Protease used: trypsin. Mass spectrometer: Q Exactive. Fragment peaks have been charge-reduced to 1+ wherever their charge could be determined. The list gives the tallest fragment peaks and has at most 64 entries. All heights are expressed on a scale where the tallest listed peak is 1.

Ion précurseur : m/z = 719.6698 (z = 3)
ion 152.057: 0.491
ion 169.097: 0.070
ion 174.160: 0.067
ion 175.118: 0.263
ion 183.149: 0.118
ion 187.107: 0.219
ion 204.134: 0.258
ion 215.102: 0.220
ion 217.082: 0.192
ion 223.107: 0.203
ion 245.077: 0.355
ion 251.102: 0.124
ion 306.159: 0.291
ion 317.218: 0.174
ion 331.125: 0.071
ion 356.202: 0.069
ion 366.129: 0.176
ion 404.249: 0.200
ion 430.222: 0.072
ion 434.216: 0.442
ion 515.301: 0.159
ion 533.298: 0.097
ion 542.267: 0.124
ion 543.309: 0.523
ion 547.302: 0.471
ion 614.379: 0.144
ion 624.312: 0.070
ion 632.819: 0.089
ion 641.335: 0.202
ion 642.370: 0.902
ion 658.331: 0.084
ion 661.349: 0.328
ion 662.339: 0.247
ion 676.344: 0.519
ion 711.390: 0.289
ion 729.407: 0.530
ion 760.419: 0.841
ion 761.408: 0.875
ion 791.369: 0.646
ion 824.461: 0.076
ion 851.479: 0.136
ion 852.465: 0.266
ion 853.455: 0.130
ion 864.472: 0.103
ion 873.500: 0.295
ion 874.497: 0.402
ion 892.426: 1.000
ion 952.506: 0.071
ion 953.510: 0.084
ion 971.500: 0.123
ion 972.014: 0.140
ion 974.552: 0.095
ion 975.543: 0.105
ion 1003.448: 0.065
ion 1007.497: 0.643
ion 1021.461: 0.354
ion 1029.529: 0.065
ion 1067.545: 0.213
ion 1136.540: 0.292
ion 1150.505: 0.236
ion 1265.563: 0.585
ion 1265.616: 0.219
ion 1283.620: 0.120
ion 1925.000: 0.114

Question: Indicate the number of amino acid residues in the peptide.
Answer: Its length is 17 residues.

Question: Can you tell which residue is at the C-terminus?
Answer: Arginine, i.e. R.

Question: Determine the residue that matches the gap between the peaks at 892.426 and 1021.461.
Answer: Gap: 129.035 | Match: glutamate (E) | Residue mass: 129.043

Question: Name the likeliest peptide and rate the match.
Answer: RC(cam)LIVSYDEETDEIQMR
Match probability: 99%

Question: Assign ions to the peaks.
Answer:
169.097 internal VS-H2O
175.118 y1
187.107 internal VS
217.082 internal TD
223.107 internal SY-CO
245.077 internal DE
251.102 internal SY
306.159 y2
356.202 b6-H2O++
366.129 internal SYD
430.222 b3
434.216 y3
543.309 b4
547.302 y4
614.379 a5
642.370 b5
658.331 y5-H2O
676.344 y5
711.390 b6-H2O
729.407 b6
791.369 y6
892.426 y7
1003.448 y8-H2O
1007.497 b8
1021.461 y8
1136.540 b9
1150.505 y9

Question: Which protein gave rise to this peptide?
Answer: Brix domain-containing protein (lpd-6, O44991), residues 207 to 223.